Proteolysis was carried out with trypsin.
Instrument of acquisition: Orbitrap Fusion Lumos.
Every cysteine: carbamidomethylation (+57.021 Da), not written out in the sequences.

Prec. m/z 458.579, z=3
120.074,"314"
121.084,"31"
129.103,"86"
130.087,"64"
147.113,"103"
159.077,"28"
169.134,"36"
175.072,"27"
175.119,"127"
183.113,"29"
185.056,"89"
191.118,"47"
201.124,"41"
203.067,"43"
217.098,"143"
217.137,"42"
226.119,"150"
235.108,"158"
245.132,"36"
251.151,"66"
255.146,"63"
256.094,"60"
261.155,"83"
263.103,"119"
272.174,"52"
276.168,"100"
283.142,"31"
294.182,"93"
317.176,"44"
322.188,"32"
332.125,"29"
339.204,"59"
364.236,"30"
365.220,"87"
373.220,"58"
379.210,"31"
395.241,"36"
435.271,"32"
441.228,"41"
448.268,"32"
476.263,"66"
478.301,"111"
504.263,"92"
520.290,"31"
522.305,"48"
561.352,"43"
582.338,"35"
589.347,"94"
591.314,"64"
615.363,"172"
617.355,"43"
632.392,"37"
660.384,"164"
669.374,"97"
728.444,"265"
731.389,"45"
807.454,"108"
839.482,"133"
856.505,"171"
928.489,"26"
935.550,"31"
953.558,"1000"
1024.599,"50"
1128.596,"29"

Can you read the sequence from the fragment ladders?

In neutral form, the 3+ precursor at m/z 458.579 has a mass of 1372.715 Da.

Take water plus a proton (19.018) as the start and read the y series from the C-terminus:
y1 147.113: +128.095 = K
y2 294.182: +147.069 = F
y3 365.220: +71.038 = A
y4 478.301: +113.081 = L/I
y5 615.363: +137.062 = H
y6 728.444: +113.081 = L/I
y7 856.505: +128.061 = Q
y8 953.558: +97.053 = P
y9 1024.599: +71.041 = A
Whole peptide (MH+) minus the last y ion: 349.12 = a gap that may be W + Y (this step gives no order)

That gives <gap 349.12>APQLHLAFK; these steps do not settle the rest. Read L as L or I.

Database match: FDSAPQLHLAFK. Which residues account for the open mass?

349.12 Da is FDS, whose residues add up to 349.127.
Calculated mass 1372.714 Da; observed 1372.715 Da.

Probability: 99%
Assignments: {"y8": 953.558, "y6": 728.444, "y5": 615.363, "y7": 856.505, "int(PQLHLA)": 660.384, "a2": 235.108, "int(PQ)": 226.119, "y7-NH3": 839.482, "b2": 263.103, "y4": 478.301, "y1": 147.113, "int(PQLHL)": 589.347, "y2": 294.182, "int(DS-H2O)": 185.056, "y3": 365.220, "y1-H2O": 129.103, "int(PQLH)": 476.263, "int(LH)": 251.151, "y1-NH3": 130.087, "int(PQL)": 339.204, "y9": 1024.599, "int(DS)": 203.067, "int(HLA)": 322.188, "int(LHLA)": 435.271, "int(QLH)": 379.210, "int(LHL)": 364.236, "y3(2+)": 183.113, "b3-H2O": 332.125, "int(SA)": 159.077, "int(DS-CO)": 175.072}